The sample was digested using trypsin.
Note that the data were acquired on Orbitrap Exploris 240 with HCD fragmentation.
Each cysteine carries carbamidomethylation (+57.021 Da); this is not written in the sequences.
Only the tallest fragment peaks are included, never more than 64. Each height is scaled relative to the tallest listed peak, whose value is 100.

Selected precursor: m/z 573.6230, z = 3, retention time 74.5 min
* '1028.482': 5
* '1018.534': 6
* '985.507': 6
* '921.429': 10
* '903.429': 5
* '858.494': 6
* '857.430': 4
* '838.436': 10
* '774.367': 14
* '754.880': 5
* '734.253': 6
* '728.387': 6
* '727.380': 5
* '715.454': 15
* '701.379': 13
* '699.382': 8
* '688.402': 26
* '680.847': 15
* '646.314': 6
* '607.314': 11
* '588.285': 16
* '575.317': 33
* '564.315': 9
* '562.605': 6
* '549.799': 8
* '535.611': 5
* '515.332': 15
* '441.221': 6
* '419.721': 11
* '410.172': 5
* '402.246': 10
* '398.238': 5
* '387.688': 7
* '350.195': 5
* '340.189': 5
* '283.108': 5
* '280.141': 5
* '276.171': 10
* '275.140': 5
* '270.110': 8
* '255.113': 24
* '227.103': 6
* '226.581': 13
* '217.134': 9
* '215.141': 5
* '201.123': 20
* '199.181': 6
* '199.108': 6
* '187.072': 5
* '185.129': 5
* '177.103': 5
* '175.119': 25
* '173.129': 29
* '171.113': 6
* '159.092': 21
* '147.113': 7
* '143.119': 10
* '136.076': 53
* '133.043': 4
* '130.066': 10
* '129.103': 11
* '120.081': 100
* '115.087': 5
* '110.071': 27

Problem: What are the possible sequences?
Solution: NPFFDLFHLFHER
Assignment confidence: 99%
Not ruled out: n/a

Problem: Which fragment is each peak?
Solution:
120.081: imm. F
110.071: imm. H
175.119: y1
588.285: y4
680.847: y10++
701.379: y5
419.721: y6++
607.314: y9++
838.436: y6
549.799: y8++
441.221: y3
985.507: y7
410.172: int. FFD
535.611: y12+++